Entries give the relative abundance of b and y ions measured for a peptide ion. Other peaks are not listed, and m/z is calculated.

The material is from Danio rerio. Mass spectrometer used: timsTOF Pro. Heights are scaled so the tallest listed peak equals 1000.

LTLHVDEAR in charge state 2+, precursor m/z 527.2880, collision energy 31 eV
(215.139, 32) <b2>
(375.199, 328) <y3>
(465.282, 328) <b4>
(490.226, 881) <y4>
(564.350, 228) <b5>
(589.294, 1000) <y5>
(679.377, 39) <b6>
(726.353, 778) <y6>
(808.420, 71) <b7>
(839.437, 322) <y7>
(879.457, 109) <b8>
(940.485, 167) <y8>

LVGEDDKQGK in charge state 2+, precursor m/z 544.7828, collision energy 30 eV
(270.181, 548) <b3>
(332.193, 428) <y3>
(460.288, 274) <y4>
(514.251, 500) <b5>
(575.315, 405) <y5>
(690.342, 298) <y6>
(757.373, 143) <b7>
(819.384, 131) <y7>
(876.406, 1000) <y8>
(885.431, 238) <b8>
(942.453, 619) <b9>
(975.474, 131) <y9>

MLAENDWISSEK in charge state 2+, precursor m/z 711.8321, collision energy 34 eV
(245.132, 300) <b2>
(276.155, 450) <y2>
(316.169, 413) <b3>
(363.187, 300) <y3>
(445.212, 137) <b4>
(450.219, 638) <y4>
(559.254, 450) <b5>
(563.304, 1000) <y5>
(674.281, 250) <b6>
(749.383, 538) <y6>
(860.361, 525) <b7>
(864.410, 262) <y7>
(978.453, 238) <y8>
(1107.495, 275) <y9>
(1178.532, 987) <y10>
(1291.616, 112) <y11>

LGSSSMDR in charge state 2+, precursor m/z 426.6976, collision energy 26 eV
(290.146, 318) <y2>
(421.186, 126) <y3>
(508.218, 288) <y4>
(595.250, 187) <y5>
(682.282, 374) <y6>
(739.304, 1000) <y7>

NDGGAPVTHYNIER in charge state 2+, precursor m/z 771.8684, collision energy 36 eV
(287.099, 155) <b3>
(304.162, 1000) <y2>
(344.120, 488) <b4>
(415.157, 619) <b5>
(417.246, 345) <y3>
(512.210, 488) <b6>
(531.289, 262) <y4>
(611.278, 405) <b7>
(694.352, 964) <y5>
(712.326, 357) <b8>
(831.411, 274) <y6>
(849.385, 226) <b9>
(932.458, 488) <y7>
(1031.527, 298) <y8>
(1128.580, 619) <y9>
(1199.617, 107) <y10>
(1256.638, 262) <y11>

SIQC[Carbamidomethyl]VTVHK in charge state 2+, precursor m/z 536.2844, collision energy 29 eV
(284.172, 321) <y2>
(383.240, 284) <y3>
(484.288, 444) <y4>
(489.213, 148) <b4>
(583.356, 1000) <y5>
(743.387, 617) <y6>
(788.397, 259) <b7>
(871.445, 531) <y7>

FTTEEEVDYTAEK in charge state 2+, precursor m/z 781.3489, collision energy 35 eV
(249.123, 264) <b2>
(347.193, 1000) <y3>
(350.171, 660) <b3>
(448.240, 906) <y4>
(479.214, 943) <b4>
(608.256, 434) <b5>
(611.304, 736) <y5>
(726.330, 377) <y6>
(737.299, 453) <b6>
(825.399, 377) <y7>
(836.367, 358) <b7>
(954.441, 358) <y8>
(1083.484, 868) <y9>
(1212.527, 358) <y10>